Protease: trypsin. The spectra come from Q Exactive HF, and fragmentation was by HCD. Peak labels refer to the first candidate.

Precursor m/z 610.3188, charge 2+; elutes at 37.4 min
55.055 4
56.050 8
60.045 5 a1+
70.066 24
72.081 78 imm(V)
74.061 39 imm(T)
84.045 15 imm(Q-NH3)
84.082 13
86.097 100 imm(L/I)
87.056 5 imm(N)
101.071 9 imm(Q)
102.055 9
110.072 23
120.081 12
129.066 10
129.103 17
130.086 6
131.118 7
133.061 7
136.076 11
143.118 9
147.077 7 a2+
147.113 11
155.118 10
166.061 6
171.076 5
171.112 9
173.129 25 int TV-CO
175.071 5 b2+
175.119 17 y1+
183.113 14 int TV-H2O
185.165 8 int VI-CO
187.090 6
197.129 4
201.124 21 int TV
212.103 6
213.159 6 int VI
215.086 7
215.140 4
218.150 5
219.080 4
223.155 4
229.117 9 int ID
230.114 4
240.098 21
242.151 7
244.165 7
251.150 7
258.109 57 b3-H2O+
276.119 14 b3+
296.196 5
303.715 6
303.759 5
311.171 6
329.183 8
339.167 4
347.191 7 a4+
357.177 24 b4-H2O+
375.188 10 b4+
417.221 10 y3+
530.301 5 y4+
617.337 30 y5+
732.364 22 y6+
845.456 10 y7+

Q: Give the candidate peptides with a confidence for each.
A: SSTVIDSLNQR
Probability correct: 0.99
Alternative assignments: n/a

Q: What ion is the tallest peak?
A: m/z 86.097 is due to imm(L/I), that is, the immonium ion of leucine or isoleucine.

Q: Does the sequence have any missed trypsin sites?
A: Count: 0.

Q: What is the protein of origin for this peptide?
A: Large ribosomal subunit assembly factor BipA (bipA, A0A3F3H0F6), residues 419 to 429.